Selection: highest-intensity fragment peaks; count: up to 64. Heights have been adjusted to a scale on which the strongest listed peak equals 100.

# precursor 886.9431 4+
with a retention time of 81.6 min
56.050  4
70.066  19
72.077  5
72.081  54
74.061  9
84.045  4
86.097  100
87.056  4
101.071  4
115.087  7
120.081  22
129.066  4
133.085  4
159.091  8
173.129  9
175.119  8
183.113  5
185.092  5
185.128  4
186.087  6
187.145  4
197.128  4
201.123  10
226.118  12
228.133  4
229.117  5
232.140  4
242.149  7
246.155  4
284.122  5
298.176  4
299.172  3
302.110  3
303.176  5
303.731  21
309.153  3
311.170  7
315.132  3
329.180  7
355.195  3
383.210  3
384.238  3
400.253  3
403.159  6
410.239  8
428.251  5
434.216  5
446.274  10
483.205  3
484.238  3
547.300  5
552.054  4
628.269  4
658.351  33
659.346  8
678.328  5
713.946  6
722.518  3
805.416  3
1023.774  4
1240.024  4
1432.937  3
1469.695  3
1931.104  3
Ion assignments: y(1) +R (175.12) | y(2) +A (246.16) | y(4) +TV (446.27) | y(6) +PD (658.35) | y(7) +F (805.42) | b(2) +AG (129.07) | b(3) +V (228.13) | b(4) +T (329.18) | b(5) +V (428.25) | b(4)-H2O (311.17) | b(5)-H2O (410.24) | a(2) (101.07) | a(5) (400.25) | VT-CO internal (173.13) | VT-H2O internal (183.11) | LA internal (185.13) | GQ internal (186.09) | VT internal (201.12) | PQ internal (226.12) | LD internal (229.12) | QI internal (242.15) | GQI internal (299.17) | EGQ internal (315.13) | TWD internal (403.16) | PDTVA internal (484.24) | PQTWD internal (628.27) | immonium P (70.07) | immonium V (72.08) | immonium T (74.06) | immonium E-H2O (84.05) | immonium L/I (86.10) | immonium N (87.06) | immonium F (120.08) | immonium W (159.09)
Sequence: AGVTVDEGQISLDDPQTWDIVTTLANFPDTVAR - 0.90
Chemical formula: C155H242N40O55
Calculated monoisotopic mass: 3543.7369 Da
Precursor error: +1.8 ppm
Share of listed intensity explained: 73%
Bonds covered: 9 of 32
Taxon: Fructobacillus tropaeoli
Precursor neutral mass: 3543.743 Da
Order not fixed by the main ion series: A1-G2, D6-N26, P28-D29, T30-V31

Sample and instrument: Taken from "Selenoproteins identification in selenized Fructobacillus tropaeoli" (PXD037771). Sample from Fructobacillus tropaeoli. Experimental condition: strain: CRL 2034; material: cell-free extract; medium: MRSf; time: 24 h growth; extract: size-exclusion chromatography selenium peak fraction, trypsin digest. Enzyme used for proteolysis: trypsin. Note that the data were acquired on Q Exactive HF with HCD fragmentation.